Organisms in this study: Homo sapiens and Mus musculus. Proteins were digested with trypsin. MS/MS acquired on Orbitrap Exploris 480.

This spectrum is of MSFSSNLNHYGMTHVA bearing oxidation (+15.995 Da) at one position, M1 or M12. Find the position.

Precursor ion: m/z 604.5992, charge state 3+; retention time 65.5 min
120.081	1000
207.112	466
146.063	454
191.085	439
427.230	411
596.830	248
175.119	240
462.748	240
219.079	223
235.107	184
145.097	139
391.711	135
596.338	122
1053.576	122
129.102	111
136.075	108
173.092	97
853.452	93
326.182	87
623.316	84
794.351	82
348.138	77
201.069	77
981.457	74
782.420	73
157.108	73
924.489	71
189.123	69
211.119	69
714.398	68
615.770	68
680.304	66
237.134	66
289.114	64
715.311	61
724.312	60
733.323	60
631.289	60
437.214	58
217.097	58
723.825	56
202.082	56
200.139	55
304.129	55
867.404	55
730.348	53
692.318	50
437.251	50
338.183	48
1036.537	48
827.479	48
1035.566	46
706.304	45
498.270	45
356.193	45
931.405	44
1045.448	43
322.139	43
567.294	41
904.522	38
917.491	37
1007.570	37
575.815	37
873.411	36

M12 is the modified position, so the peptide reads MSFSSNLNHYGM[Oxidation]THVA. What is seen for b2 at 219.079, y12++ at 680.304 and y7 at 794.351 fits M12 and does not fit M1.

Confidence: 99%
Annotated peaks:
120.081,imm F
136.075,imm Y
189.123,y2
191.085,a2
201.069,b2-H2O
219.079,b2
289.114,SSN internal
304.129,SFS-H2O internal
322.139,SFS internal
326.182,y3
338.183,THV internal
348.138,b3-H2O
427.230,y4
631.289,y6
680.304,y12++
715.311,y13-NH3++
723.825,y13++
730.348,y7-CH4SO
794.351,y7
867.404,y8-CH4SO
931.405,y8
981.457,y9-CH4SO
1045.448,y9